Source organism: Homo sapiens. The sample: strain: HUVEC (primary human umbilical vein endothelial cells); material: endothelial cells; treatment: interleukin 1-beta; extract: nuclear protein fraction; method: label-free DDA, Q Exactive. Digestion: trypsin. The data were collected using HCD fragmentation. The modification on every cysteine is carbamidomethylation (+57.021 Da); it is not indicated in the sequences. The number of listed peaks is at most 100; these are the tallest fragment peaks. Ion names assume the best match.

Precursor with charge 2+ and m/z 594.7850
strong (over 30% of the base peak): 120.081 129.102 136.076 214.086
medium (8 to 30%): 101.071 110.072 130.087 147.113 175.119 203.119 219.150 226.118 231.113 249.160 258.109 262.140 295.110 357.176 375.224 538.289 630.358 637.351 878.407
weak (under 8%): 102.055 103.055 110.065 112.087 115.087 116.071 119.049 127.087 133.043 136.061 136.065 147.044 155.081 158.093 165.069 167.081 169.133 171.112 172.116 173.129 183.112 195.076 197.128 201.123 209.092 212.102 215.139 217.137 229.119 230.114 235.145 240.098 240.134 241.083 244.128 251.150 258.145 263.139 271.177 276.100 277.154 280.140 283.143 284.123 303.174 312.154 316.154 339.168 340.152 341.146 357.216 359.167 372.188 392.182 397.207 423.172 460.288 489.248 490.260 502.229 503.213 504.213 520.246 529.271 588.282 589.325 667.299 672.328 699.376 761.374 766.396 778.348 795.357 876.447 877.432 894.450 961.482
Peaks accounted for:
147.113: y1
262.140: y2
375.224: y3
538.289: y4
637.351: y5
766.396: y6
894.450: y7
295.110: b2
423.172: b3
129.102: y1-H2O
130.087: y1-NH3
244.128: y2-H2O
357.216: y3-H2O
876.447: y7-H2O
877.432: y7-NH3
231.113: b2-CH4SO
339.168: QEV-H2O internal
357.176: QEV internal
392.182: EVY internal
504.213: M(ox)QEV internal
101.071: immonium Q
102.055: immonium E
120.081: immonium F
136.076: immonium Y
Leading candidate: FM(ox)QEVYLDK
Match confidence: 0.99
Monoisotopic mass: 1187.5533 Da
Explained intensity: 49%
Cleavages seen: 7 of 8
Neutral mass: 1187.555 Da